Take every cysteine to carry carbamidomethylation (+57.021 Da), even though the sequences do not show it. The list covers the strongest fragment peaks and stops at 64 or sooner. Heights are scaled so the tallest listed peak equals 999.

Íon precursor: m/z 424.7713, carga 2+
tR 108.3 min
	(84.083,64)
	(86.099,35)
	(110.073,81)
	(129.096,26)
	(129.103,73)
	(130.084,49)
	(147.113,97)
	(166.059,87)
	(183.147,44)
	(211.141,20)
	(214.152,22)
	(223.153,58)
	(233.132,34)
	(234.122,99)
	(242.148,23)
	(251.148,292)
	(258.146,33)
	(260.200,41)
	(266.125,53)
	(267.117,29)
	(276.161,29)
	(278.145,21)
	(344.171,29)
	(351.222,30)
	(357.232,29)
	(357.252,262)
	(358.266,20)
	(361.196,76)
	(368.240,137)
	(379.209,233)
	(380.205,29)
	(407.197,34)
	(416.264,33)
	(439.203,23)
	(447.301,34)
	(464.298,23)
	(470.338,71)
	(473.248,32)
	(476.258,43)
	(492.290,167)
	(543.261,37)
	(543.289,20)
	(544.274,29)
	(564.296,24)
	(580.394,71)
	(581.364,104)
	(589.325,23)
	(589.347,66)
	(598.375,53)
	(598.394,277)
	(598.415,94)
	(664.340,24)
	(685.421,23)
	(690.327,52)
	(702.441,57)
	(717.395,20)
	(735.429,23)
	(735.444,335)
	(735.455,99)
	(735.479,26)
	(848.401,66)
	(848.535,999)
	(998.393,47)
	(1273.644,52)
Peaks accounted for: y1 147.113; y2 260.200; y3 357.252; y4 470.338; y5 598.394; y6 735.455; b2 251.148; b3 379.209; b4 492.290; b5 589.347; b6 702.441; y1-18 129.103; y5-17 581.364; b3-18 361.196; a2 223.153; a4 464.298; p-17^2 416.264; p 848.535; immonium L/I 86.099; immonium H 110.073
Candidates:
1. IHQIPLK | secure
Modified residues: none
Precursor mass error: +0.1 ppm
Intensity explained: 60%
Backbone bonds with an ion: 6 of 6
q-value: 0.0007
Order not fixed by the main ion series: none

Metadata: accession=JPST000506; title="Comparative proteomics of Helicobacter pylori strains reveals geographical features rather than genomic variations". Experimental condition: organism: Helicobacter pylori. Protease: trypsin.